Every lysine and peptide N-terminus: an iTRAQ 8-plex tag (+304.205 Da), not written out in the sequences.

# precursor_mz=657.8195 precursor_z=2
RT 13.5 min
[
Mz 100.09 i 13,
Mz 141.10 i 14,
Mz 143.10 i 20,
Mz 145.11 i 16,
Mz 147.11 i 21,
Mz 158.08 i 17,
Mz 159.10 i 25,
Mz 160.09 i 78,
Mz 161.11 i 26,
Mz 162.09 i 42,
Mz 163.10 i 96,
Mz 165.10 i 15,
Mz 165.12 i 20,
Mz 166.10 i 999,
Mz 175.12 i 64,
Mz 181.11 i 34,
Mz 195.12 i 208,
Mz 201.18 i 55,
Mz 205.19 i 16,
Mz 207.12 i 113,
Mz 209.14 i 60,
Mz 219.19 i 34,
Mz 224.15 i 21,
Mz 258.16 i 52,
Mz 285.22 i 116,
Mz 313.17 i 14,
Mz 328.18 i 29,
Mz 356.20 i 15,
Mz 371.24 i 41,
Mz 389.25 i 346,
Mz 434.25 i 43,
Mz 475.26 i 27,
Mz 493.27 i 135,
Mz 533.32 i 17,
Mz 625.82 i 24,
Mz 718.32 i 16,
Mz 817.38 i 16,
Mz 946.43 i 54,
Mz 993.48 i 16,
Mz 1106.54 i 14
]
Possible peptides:
1. EVMEAEM(ox)R, 0.80
2. EVM(ox)EAEMR, 0.10
Positional isomers that this scan does not fully resolve.
Observed mass: 1313.624 Da
Peaks accounted for for the leading candidate: 175.12 is y(1); 258.16 is y(2)-CH4SO; 434.25 is b(1); 533.32 is b(2); 625.82 is precursor-CH4SO++; 718.32 is y(6)-CH4SO; 817.38 is y(7)-CH4SO; 993.48 is b(6)

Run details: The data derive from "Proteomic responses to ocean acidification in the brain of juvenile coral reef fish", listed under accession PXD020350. Sample: Acanthochromis polyacanthus. Experimental condition: material: whole brain; time: juvenile, 5 weeks old; extract: protein, tryptic peptides, SCX fractionated; mixed channels: control and elevated CO2 (short-term, long-term, inter-generational) for sensitive and tolerant parental phenotypes. Digestion was done with trypsin. Run on Q Exactive HF.